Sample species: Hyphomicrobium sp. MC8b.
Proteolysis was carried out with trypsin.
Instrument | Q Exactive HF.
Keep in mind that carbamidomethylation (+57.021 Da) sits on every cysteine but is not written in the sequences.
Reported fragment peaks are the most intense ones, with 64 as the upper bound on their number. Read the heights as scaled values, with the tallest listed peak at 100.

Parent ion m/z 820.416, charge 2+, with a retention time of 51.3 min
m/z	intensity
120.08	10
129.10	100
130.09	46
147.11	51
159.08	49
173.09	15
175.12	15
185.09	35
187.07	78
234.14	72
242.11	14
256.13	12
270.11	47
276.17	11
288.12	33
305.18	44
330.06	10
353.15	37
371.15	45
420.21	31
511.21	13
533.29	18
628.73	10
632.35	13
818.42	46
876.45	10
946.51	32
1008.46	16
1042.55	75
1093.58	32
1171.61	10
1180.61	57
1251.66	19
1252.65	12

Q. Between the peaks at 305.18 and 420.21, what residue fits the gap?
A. Between the peaks lies a gap of 115.03, matching aspartate (D), for which the residue mass is 115.03.

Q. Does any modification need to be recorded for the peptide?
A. No reportable modification.

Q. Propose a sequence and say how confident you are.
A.
- DATTASFKADVLDASK, probability 99%

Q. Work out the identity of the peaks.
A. 147.11 [y1]; 234.14 [y2]; 305.18 [y3]; 420.21 [y4]; 533.29 [y5]; 632.35 [y6]; 818.42 [y8]; 946.51 [y9]; 1093.58 [y10]; 1180.61 [y11]; 1251.66 [y12]; 187.07 [b2]; 288.12 [b3]; 1008.46 [b10]; 129.10 [y1-H2O]; 130.09 [y1-NH3]; 270.11 [b3-H2O]; 371.15 [b4-H2O]; 159.08 [a2]; 173.09 [internal-AT]; 276.17 [internal-FK]; 120.08 [imm F]

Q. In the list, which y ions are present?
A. y1, y2, y3, y4, y5, y6, y8, y9, y10, y11 and y12.

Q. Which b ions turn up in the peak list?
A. b2, b3 and b10.